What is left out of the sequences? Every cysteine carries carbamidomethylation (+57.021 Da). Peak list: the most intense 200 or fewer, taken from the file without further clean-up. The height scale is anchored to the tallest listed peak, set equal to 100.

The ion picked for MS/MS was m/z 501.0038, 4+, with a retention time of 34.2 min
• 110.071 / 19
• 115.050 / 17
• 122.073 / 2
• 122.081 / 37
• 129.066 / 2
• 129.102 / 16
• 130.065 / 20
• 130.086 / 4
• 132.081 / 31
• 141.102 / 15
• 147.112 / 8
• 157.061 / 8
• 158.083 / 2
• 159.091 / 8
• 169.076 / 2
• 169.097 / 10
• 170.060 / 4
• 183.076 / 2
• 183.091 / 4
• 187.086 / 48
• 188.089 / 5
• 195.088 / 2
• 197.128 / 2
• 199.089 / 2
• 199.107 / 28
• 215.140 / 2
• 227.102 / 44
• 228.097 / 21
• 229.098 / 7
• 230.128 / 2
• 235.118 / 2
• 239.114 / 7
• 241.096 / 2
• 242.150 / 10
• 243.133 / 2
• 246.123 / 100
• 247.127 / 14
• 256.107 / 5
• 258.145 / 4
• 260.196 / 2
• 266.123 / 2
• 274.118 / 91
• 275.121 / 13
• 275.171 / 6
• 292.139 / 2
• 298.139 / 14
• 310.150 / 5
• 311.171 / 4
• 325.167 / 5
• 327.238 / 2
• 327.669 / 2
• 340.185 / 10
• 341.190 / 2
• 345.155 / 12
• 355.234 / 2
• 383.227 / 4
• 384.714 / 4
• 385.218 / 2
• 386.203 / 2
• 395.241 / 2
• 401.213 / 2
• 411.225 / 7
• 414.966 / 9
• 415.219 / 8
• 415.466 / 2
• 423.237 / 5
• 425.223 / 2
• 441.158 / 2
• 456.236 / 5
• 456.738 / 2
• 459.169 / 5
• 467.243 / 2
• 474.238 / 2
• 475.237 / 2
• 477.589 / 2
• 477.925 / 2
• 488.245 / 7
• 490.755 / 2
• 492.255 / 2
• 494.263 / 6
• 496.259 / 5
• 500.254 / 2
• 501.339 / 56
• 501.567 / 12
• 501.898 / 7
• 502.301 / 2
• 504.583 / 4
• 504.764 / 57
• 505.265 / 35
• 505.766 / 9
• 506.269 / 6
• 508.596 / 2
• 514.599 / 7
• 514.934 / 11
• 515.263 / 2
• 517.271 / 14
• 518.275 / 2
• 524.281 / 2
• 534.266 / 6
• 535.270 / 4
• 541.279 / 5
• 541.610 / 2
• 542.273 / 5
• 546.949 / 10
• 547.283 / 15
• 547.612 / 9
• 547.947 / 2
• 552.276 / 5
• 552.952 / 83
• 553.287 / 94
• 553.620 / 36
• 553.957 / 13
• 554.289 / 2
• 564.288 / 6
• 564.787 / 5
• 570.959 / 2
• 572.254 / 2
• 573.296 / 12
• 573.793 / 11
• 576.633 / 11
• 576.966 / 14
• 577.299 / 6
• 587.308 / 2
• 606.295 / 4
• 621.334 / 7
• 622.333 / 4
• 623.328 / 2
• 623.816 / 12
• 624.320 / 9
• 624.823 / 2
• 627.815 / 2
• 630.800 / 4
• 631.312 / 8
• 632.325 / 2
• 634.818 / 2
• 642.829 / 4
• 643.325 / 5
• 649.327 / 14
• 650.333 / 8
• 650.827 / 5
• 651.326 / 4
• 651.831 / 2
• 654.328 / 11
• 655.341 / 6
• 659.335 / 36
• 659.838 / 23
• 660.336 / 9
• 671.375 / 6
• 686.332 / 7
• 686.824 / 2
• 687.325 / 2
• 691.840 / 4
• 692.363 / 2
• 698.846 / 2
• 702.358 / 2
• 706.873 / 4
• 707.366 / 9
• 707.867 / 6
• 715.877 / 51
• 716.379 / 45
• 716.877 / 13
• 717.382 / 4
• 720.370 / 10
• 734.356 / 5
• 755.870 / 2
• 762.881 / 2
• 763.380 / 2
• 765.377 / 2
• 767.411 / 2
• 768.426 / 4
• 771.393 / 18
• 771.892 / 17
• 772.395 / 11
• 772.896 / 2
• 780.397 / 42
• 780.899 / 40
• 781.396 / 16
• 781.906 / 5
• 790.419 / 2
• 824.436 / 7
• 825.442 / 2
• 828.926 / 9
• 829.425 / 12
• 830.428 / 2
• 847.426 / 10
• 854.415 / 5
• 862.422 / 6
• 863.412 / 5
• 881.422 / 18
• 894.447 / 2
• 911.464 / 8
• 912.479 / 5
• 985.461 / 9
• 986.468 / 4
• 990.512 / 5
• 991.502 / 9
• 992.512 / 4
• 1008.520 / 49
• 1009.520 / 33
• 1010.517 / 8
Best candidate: SWAPEIATHPSGLHNQQK
Match probability: 99%
Modified residues: none
Monoisotopic mass: 1999.9864 Da
Mass error: -0.2 ppm
Share of listed intensity explained: 69%
Cleavages seen: 15 of 17
Order not fixed by the main ion series: S1-W2, N15-Q16
Fragment annotation: 110.07 imm H, 129.10 y1-H2O, 130.09 y1-NH3, 141.10 int(AP-CO), 147.11 y1, 159.09 imm W, 169.10 int(AP), 199.11 int(PE-CO), 215.14 int(EI-CO), 227.10 int(PE), 235.12 int(HP), 239.11 int(TH), 243.13 int(EI), 246.12 a2, 247.13 a2 M+1, 256.11 b2-H2O, 258.15 y2-NH3, 274.12 b2, 275.12 b2 M+1, 275.17 y2, 292.14 int(ATH-H2O), 298.14 int(APE), 310.15 int(ATH), 327.67 y5 2+, 340.19 int(PEI), 341.19 int(PEI) M+1, 345.16 b3, 385.22 y3-H2O, 386.20 y3-NH3, 411.23 int(APEI), 414.97 y15 4+, 415.22 int(EIAT), 423.24 int(IATH), 456.24 y8 2+, 456.74 y8 2+ M+1, 477.59 y13 3+, 477.93 y13 3+ M+1, 492.26 int(PSGLH), 504.76 y9 2+, 505.27 y9 2+ M+1, 505.77 y9 2+ M+2, 506.27 y9 2+ M+3, 517.27 y4, 518.28 y4 M+1, 552.95 y15 3+, 553.29 y15 3+ M+1, 553.62 y15 3+ M+2, 553.96 y15 3+ M+3, 564.29 y10-H2O 2+, 564.79 y10-H2O 2+ M+1, 573.30 y10 2+, 573.79 y10 2+ M+1, 576.63 y16 3+, 576.97 y16 3+ M+1, 577.30 y16 3+ M+2, 606.30 int(PSGLHN), 623.82 y11 2+, 624.32 y11 2+ M+1, 624.82 y11 2+ M+2, 649.33 int(PEIATH), 650.33 int(PEIATH) M+1, 654.33 y5, 659.34 y12 2+, 659.84 y12 2+ M+1, 660.34 y12 2+ M+2, 706.87 y13-H2O 2+, 707.37 y13-NH3 2+, 707.87 y13-NH3 2+ M+1, 715.88 y13 2+, 716.38 y13 2+ M+1, 716.88 y13 2+ M+2, 717.38 y13 2+ M+3, 767.41 y6, 771.39 y14-H2O 2+, 771.89 y14-H2O 2+ M+1, 772.40 y14-H2O 2+ M+2, 772.90 y14-H2O 2+ M+3, 780.40 y14 2+, 780.90 y14 2+ M+1, 781.40 y14 2+ M+2, 824.44 y7, 825.44 y7 M+1, 828.93 y15 2+, 829.43 y15 2+ M+1, 894.45 y8-NH3, 911.46 y8, 990.51 y9-H2O, 991.50 y9-NH3, 992.51 y9-NH3 M+1, 1008.52 y9, 1009.52 y9 M+1, 1010.52 y9 M+2

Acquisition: Species of origin: Homo sapiens. The proteins underwent trypsin digestion. Fragmentation used: HCD.